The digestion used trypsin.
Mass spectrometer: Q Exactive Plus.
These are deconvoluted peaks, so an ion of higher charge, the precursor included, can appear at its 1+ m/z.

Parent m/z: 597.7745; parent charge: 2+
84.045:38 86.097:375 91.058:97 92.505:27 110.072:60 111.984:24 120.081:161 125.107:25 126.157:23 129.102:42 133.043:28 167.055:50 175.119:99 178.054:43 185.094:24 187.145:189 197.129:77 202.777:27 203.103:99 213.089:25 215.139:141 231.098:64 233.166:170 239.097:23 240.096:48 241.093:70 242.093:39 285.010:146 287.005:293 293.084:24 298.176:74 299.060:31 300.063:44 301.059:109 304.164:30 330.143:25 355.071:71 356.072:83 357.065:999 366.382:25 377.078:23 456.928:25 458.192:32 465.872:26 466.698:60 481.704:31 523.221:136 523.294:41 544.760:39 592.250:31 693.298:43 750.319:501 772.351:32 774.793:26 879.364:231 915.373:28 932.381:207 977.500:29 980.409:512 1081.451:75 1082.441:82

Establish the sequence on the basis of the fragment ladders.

Precursor (2+) at m/z 597.7745: neutral mass 1193.534 Da.

From the C-terminus, the y series, with water plus one proton (19.018) as its origin:
y1 175.119: +156.101 = R
y2 304.164: +129.045 = E
y4 592.250: +288.086 = a gap, perhaps C(+57.02) + Q
y5 693.298: +101.048 = T
y6 750.319: +57.021 = G
y7 879.364: +129.045 = E
y8 980.409: +101.045 = T
y9 1081.451: +101.042 = T
The last y ion falls 113.09 short of MH+, which corresponds to L/I

Result: LTTEGT(288.086 Da)ER, incomplete where a mass is shown. Mass does not tell L from I, so L stands for either.

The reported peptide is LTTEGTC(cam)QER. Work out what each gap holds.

The gap of 288.086 is C(cam)Q, calculated 288.089.
Peptide mass: 1193.535 Da (calculated).

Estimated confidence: very strong, 99%
Ions assigned: 980.409 y8, 750.319 y6, 86.097 imm. L/I, 879.364 y7, 187.145 a2, 215.139 b2, 175.119 y1, 197.129 b2-18, 1081.451 y9, 298.176 b3-18, 693.298 y5, 84.045 imm. E-18, 481.704 y8-18^2, 592.250 y4, 304.164 y2, 133.043 imm. C(cam)